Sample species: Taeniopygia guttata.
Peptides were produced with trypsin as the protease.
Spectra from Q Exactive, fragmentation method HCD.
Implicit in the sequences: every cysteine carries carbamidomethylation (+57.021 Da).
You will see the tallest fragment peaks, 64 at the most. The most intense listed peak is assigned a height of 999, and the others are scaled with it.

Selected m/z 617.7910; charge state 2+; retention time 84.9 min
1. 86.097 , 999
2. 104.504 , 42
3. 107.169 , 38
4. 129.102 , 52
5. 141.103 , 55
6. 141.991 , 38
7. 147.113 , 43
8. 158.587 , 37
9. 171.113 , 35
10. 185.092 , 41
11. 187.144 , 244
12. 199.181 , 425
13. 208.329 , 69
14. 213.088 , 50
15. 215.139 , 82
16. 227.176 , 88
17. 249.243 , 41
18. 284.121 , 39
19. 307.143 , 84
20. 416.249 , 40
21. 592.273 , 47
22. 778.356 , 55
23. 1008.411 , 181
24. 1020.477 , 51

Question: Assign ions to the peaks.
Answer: y1 +K = 147.113, y2 +C = 307.143, y5 +GEV = 592.273, y6 +W = 778.356, y8 +DD = 1008.411, b2 +IL = 227.176, y1-H2O = 129.102, a2 = 199.181, Imm-L/I = 86.097

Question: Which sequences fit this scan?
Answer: ILDDWGEVCK
Probability: 0.99

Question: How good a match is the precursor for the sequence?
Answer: A theoretical m/z of 617.7923 puts the error at -2.0 ppm.

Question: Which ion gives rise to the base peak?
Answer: Identity of m/z 86.097: Imm-L/I - the immonium ion of leucine or isoleucine.